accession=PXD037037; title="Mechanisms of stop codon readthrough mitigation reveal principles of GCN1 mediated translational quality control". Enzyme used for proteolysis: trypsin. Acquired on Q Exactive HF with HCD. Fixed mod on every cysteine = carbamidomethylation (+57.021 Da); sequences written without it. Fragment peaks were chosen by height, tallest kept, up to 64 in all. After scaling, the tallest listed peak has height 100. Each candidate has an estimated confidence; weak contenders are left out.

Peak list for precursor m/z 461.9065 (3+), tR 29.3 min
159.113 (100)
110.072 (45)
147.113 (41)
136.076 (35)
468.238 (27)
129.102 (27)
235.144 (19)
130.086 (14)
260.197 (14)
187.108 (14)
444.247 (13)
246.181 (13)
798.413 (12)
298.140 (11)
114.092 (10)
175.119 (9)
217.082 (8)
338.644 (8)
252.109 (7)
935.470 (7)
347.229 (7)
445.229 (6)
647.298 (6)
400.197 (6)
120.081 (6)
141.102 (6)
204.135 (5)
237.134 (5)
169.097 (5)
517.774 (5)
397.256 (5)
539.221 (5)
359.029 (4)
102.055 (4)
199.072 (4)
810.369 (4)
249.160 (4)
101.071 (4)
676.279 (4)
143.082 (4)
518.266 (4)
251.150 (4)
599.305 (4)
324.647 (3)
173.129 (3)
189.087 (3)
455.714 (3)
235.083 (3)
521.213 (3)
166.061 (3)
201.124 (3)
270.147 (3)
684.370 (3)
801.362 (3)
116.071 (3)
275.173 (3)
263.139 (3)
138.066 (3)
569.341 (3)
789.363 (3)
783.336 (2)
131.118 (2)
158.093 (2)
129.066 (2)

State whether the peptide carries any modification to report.
No modification to report.

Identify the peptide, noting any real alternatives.
SVYVHNDATHLK
Match probability: 99%

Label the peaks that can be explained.
- immonium H, 110.072
- y1-H2O, 129.102
- y1-NH3, 130.086
- immonium Y, 136.076
- y1, 147.113
- a2, 159.113
- b2-H2O, 169.097
- b2, 187.108
- internal VY-CO, 235.144
- internal VH, 237.134
- internal HL, 251.150
- internal HN, 252.109
- y2, 260.197
- internal VY, 263.139
- y3, 397.256
- internal YVH, 400.197
- y8²⁺, 468.238
- y9²⁺, 517.774
- y5, 569.341
- y10²⁺, 599.305
- y6, 684.370
- y7, 798.413
- y8, 935.470

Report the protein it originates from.
DUF3456 domain-containing protein (CELE_F01F1.15, Q95QN1, Caenorhabditis elegans), residues 102 to 113.